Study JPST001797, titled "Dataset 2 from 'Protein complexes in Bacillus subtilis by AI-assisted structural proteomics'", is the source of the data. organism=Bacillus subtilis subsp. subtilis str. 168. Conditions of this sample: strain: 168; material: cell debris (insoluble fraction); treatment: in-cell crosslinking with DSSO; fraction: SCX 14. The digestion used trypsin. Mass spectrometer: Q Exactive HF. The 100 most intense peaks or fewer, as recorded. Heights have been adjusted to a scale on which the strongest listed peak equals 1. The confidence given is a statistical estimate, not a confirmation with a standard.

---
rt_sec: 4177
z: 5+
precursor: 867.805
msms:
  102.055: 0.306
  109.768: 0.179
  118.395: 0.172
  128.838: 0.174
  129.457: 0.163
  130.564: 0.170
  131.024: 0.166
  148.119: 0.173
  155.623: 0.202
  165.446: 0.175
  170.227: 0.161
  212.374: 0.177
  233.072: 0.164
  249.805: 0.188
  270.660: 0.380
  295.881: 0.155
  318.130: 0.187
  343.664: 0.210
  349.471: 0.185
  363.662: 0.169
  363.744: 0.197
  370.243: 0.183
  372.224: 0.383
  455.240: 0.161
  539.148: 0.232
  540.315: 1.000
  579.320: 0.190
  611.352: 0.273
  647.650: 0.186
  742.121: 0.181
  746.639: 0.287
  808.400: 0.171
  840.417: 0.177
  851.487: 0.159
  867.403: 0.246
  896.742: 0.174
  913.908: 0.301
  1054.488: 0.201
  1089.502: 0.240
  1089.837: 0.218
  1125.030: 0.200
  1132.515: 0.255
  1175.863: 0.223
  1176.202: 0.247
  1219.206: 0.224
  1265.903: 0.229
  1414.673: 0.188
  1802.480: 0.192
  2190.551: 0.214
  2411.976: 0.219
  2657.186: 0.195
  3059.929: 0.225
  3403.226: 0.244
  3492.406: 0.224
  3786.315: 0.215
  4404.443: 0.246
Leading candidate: KQLLEAESEDAIIDIINQHDKDDDEEEEEEEAAPAPAGK as its M+1 isotope [low, 45%] or KQLLEAESEDAIIDIIN[Deamidated]QHDKDDDEEEEEEEAAPAPAGK [very low, 15%] or anything else [low, 40%]
The 1 Da shift has two readings: isotope or deamidation.
Neutral mass: 4333.989 Da (M+1 peak)
Interpreted peaks, taking the likeliest candidate: 372.22: y4+ | 540.32: y6+ +PA | 270.66: y6++ | 611.35: y7+ +A | 370.24: b3+ +KQL | 840.42: b22+++ | 102.06: imm E